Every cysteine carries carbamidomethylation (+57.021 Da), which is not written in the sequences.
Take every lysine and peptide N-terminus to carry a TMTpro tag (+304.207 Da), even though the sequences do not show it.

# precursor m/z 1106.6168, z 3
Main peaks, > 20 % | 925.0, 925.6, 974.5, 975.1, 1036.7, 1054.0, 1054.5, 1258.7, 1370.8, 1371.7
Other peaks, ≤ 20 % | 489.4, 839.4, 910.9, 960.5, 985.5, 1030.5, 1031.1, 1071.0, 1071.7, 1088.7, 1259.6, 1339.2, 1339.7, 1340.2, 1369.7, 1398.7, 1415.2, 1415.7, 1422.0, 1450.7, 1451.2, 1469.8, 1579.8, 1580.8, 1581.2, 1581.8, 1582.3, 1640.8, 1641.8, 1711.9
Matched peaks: [(1036.7, "y7+"), (910.9, "y15++"), (985.5, "b17++"), (1340.2, "b24++"), (1579.8, "b13-NH3+"), (1469.8, "y26-H2O++ or a12+"), (1580.8, "b13-NH3+ isotope")]
Likeliest peptide: GYAGQIAAGTFRVGESVTVLPSGRTSK
Reliability: 25%
Could also be: GGRGAVKETNVIGTM[Oxidation]QLLGACQ[Deamidated]K (prob. 5%)
More than one sequence is compatible with the scan.
Measured neutral mass: 3316.829 Da

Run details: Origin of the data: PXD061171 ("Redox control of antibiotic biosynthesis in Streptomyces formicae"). The sample analysed here came from Streptomyces formicae. Conditions of this sample: material: whole-cell biomass; medium: SFM agar; time: 5 days growth. Proteins were cut into peptides with trypsin. Acquired on Orbitrap Eclipse with CID. Fragment m/z values are accurate only to about 0.5.